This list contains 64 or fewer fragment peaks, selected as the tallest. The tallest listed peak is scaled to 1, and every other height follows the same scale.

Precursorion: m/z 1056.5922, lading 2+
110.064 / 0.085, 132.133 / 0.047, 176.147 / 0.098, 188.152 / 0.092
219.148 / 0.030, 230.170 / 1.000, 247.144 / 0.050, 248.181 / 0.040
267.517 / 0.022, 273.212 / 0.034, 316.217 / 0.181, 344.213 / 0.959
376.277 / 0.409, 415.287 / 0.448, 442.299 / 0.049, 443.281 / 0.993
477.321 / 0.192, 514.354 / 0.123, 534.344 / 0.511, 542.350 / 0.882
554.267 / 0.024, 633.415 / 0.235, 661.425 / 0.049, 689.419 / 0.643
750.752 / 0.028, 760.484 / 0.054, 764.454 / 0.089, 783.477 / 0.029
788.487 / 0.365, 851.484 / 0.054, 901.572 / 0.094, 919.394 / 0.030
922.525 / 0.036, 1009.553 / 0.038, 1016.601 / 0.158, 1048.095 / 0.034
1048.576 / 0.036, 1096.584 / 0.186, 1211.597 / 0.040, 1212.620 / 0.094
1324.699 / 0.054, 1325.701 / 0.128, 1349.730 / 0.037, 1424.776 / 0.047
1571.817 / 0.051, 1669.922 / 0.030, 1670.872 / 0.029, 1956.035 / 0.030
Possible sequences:
1. (tmt)-NVVFVLDSSASMVGTK(tmt) [99%]
Molecular formula: C88[13C]8H160N20[15N]2O28S
Calculated mass: 2111.1702 Da
Precursor mass error: -0.2 ppm
Backbone bonds with an ion: 15 of 15
Protein match: Inter-alpha-trypsin inhibitor heavy chain H5 (ITIH5, Q86UX2)
Residues: 295-310
Taxon: Homo sapiens
Fragment assignments: int(VF-CO) 219.148, tag ion 230.170, int(VF) 247.144, a1 316.217, b1 344.213, y1 376.277, a2 415.287, b2 443.281, y2 477.321, a3 514.354, y3 534.344, b3 542.350, y4 633.415, a4 661.425, b4 689.419, y5 764.454, b5 788.487, y6 851.484, b6 901.572, y7 922.525, y8 1009.553, b7 1016.601, y9 1096.584, y11 1324.699, y14 1669.922

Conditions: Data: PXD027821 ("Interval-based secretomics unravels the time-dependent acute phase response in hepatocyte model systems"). Sample source (organism): Homo sapiens. Conditions of this sample: material: secretome (cell culture supernatant). Cleaved with trypsin. MS/MS acquired on Q Exactive.